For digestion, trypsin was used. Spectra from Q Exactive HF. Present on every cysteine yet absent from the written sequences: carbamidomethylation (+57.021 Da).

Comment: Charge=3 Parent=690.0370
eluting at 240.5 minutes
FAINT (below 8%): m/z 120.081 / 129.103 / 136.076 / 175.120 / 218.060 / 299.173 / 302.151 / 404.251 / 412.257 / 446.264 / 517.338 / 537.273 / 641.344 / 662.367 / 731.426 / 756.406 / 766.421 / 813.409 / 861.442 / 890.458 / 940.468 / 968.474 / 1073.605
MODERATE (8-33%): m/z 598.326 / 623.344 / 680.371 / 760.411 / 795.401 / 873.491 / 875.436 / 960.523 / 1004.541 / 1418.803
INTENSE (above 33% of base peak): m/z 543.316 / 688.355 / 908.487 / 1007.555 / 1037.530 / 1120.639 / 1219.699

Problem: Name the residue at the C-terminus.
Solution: K, lysine.

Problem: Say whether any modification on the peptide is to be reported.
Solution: Yes, modified as follows: deamidation on N13.

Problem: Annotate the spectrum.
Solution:
1120.639: y10
1007.555: y9
908.487: y8
1219.699: y11
543.316: y5
1418.803: y13
680.371: y6
795.401: y7
120.081: imm(F)
218.060: b2
129.103: y1-H2O
412.257: int LAQV
299.173: int AQV
662.367: y6-H2O
446.264: y4

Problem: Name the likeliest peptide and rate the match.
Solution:
* GCATFLAQVIVLN(+0.98)HPGEIK (0.99)

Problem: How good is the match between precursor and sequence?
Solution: Expected m/z 690.0347; deviation +3.3 ppm.

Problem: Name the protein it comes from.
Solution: Elongation factor 1-alpha (BN1205_013060, A0A0F7US18, Toxoplasma gondii), residues 322 to 340.